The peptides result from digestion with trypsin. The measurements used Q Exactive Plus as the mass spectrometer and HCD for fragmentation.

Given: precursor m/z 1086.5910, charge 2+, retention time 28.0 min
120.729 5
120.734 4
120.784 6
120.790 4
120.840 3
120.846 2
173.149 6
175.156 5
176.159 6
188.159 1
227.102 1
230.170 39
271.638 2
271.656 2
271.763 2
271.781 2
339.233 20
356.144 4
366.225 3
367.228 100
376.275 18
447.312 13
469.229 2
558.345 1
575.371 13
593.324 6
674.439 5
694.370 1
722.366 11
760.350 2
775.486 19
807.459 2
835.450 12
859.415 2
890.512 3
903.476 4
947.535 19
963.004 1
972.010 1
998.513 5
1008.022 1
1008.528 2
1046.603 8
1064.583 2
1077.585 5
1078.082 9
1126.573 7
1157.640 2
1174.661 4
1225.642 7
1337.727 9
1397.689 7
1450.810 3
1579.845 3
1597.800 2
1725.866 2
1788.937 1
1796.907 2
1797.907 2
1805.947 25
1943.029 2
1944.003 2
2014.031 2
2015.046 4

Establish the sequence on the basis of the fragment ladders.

Converting the precursor at m/z 1086.5910 (2+) to neutral mass gives 2171.167 Da.

We read the y series from the C-terminus, starting from water plus a proton (19.018):
y1 376.275: +357.257 = K(+229.16)
y2 447.312: +71.037 = A
y3 575.371: +128.059 = Q
y4 674.439: +99.068 = V
y5 775.486: +101.047 = T
y6 890.512: +115.026 = D
y7 947.535: +57.023 = G
y8 1046.603: +99.068 = V
y9 1174.661: +128.058 = Q
y10 1337.727: +163.066 = Y
y11 1450.810: +113.083 = L/I
y12 1579.845: +129.035 = E
y14 1805.947: +226.102 = maybe E + P; order not shown
Between the last y ion and the whole peptide (MH+): 366.23 = H with the terminal +229.16

Take a proton (1.007) as the start and read the b series from the N-terminus:
b1 367.228: +366.221 = H with the terminal +229.16
b3 593.324: +226.096 = maybe E + P; order not shown
b4 722.366: +129.042 = E
b5 835.450: +113.084 = L/I
b6 998.513: +163.063 = Y
b7 1126.573: +128.060 = Q
b8 1225.642: +99.069 = V
b10 1397.689: +172.047 = maybe D + G; order not shown
b12 1597.800: +200.111 = maybe L/I + S, or T + V; order not shown
b13 1725.866: +128.066 = Q
b14 1796.907: +71.041 = A
End of the b ladder to MH+ - H2O: 357.26 = K(+229.16)

These steps get as far as [TMT6plex]-H<gap 226.096>ELYQVGDTVQAK[TMT6plex], leaving the gaps open. Read L as L or I.

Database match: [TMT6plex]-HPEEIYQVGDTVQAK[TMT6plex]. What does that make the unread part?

PE weighs 226.095, for the gap of 226.096.
Whole peptide: calculated 2171.163 Da, measured 2171.167.

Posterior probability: 0.99
Fragment ions: 227.102 internal PE, 230.170 intact tag, 339.233 a1, 356.144 internal PEE, 367.228 b1, 376.275 y1, 447.312 y2, 469.229 internal PEEI, 558.345 y3-NH3, 575.371 y3, 593.324 b3, 674.439 y4, 694.370 a4, 722.366 b4, 760.350 internal PEEIYQ, 775.486 y5, 807.459 a5, 835.450 b5, 890.512 y6, 903.476 y14^2+, 947.535 y7, 998.513 b6, 1046.603 y8, 1077.585 precursor-H2O^2+, 1078.082 precursor-NH3^2+, 1126.573 b7, 1157.640 y9-NH3, 1174.661 y9, 1225.642 b8, 1337.727 y10, 1397.689 b10, 1450.810 y11, 1579.845 y12, 1597.800 b12, 1725.866 b13, 1796.907 b14, 1797.907 b14 isotope, 1805.947 y14